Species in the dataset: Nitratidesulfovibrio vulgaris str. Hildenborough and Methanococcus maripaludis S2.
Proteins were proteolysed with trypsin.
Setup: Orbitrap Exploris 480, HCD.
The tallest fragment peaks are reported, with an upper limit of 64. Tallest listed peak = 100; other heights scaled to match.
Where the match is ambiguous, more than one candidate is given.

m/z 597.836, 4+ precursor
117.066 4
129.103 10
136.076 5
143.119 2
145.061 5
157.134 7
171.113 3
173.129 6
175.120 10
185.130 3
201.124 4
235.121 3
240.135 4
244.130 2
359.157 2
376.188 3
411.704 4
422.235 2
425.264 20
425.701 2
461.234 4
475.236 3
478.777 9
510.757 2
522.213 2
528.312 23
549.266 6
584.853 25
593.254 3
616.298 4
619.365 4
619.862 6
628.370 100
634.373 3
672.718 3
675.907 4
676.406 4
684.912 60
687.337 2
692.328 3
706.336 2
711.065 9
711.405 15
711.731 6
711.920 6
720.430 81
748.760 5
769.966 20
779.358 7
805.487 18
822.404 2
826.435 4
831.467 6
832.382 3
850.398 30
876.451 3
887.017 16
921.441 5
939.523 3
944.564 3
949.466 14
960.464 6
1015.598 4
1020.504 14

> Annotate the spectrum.
175.120 [y1] | 425.264 [y3] | 422.235 [y6^2] | 478.777 [y7^2] | 528.312 [y8^2] | 584.853 [y9^2] | 628.370 [y10^2] | 684.912 [y11^2] | 720.430 [y12^2] | 769.966 [y13^2] | 805.487 [y14^2] | 887.017 [y15^2] | 634.373 [y16^3] | 672.718 [y17^3] | 711.065 [y18^3] | 748.760 [y19^3] | 145.061 [b2] | 616.298 [b6] | 779.358 [b7] | 850.398 [b8] | 425.701 [b8^2] | 949.466 [b9] | 475.236 [b9^2] | 1020.504 [b10] | 510.757 [b10^2] | 826.435 [y6-17] | 939.523 [y7-17] | 619.365 [y10-18^2] | 619.862 [y10-17^2] | 675.907 [y11-18^2] | 676.406 [y11-17^2] | 711.920 [y12-17^2] | 240.135 [b3-18] | 832.382 [b8-18] | 117.066 [a2] | 822.404 [a8] | 143.119 [internal AV-28] | 157.134 [internal AL-28] | 171.113 [internal AV] | 173.129 [internal SI-28] | 185.130 [internal AL] | 201.124 [internal SI] | 244.130 [internal DK] | 359.157 [internal DDK] | 136.076 [immonium Y] | 711.405 [y18^3 M+1]

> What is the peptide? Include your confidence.
GSIDDKYAVALSLVLFRDHLR
Assignment confidence: very high
Alternative assignments: -